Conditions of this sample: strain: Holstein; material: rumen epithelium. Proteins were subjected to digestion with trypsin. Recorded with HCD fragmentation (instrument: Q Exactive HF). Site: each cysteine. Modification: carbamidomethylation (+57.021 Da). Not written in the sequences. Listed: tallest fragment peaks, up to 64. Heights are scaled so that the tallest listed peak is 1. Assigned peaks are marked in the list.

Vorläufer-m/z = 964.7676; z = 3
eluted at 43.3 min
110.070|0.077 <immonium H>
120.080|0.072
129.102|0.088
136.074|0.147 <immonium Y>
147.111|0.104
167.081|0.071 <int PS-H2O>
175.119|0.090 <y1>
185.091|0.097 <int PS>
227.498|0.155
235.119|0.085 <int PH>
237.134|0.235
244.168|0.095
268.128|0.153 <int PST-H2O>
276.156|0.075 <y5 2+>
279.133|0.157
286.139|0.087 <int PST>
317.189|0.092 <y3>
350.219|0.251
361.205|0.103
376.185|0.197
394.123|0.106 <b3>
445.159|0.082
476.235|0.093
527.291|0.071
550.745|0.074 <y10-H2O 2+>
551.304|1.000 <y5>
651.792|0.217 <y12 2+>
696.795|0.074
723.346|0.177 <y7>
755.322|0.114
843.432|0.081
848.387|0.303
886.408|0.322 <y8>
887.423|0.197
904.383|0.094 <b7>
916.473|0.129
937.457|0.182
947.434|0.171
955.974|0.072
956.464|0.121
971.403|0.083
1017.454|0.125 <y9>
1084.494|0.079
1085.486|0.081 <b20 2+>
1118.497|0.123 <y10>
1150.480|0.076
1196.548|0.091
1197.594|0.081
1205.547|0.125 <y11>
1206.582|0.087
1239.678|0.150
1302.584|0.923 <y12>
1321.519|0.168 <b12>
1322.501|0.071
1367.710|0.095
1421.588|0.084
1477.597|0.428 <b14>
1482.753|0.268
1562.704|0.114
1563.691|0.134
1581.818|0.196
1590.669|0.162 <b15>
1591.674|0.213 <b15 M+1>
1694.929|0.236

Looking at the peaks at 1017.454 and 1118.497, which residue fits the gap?
Difference 101.043, in line with threonine (T) (residue mass 101.048).

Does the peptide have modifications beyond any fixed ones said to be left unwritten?
No reportable modification.

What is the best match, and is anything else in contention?
#1 YDDLPHYGGMDGVGIPSTMYGDPHAAR 0.99

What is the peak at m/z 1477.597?
The peak at m/z 1477.597 belongs to b14, i.e. the first 14 residues (YDDLPHYGGMDGVG), charge 1+.

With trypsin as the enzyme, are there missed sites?
It has none.

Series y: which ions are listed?
y1, y3, y5, y7, y8, y9, y10, y11 and y12.